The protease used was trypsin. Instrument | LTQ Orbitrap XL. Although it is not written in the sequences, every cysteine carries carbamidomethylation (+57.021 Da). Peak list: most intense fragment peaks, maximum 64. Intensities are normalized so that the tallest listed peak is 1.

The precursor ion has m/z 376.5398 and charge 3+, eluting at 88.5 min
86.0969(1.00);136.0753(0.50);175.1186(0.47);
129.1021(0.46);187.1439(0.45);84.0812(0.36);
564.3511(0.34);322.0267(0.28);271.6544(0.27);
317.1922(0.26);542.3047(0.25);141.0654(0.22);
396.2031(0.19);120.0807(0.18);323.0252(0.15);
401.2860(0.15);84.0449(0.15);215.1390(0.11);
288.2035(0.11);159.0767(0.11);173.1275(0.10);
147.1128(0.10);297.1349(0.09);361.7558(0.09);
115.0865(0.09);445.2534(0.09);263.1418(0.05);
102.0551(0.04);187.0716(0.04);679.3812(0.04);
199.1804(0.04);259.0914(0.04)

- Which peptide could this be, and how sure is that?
  TLEELPQAAR
How sure: 99%
Next best: none

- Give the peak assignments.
  Imm-E-H2O (84.0449) | Imm-L/I (86.0969) | Imm-E (102.0551) | y1+ (175.1186) | a2+ (187.1439) | b2+ (215.1390) | internal EE (259.0914) | y5-NH3++ (263.1418) | y5++ (271.6544) | y3+ (317.1922) | y4+ (445.2534) | y5+ (542.3047)

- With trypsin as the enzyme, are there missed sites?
  Zero missed sites.